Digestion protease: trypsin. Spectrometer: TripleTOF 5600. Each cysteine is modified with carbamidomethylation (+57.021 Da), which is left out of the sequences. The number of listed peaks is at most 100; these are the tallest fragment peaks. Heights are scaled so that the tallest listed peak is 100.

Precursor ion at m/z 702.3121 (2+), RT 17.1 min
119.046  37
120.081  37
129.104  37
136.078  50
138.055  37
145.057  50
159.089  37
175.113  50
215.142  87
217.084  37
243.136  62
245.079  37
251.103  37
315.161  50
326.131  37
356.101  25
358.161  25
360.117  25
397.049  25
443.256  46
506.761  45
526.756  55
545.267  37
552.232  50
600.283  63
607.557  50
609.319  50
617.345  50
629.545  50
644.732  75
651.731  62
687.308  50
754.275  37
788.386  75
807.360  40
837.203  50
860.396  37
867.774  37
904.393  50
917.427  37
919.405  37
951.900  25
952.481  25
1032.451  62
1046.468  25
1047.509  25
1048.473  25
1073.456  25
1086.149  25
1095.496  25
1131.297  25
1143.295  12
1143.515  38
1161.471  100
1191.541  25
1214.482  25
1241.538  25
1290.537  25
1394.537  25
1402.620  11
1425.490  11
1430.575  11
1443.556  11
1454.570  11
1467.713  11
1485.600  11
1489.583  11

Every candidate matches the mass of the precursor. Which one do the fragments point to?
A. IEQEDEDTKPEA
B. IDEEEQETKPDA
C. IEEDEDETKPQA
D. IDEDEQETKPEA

(C)
Count of matched b and y ions: 4 for A, 6 for B, 8 for C and 3 for D.

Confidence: very high, 99%
Fragment ions:
215.142  a2
243.136  b2
315.161  y3
443.256  y4
788.386  y7
917.427  y8
1032.451  y9
1161.471  y10
1290.537  y11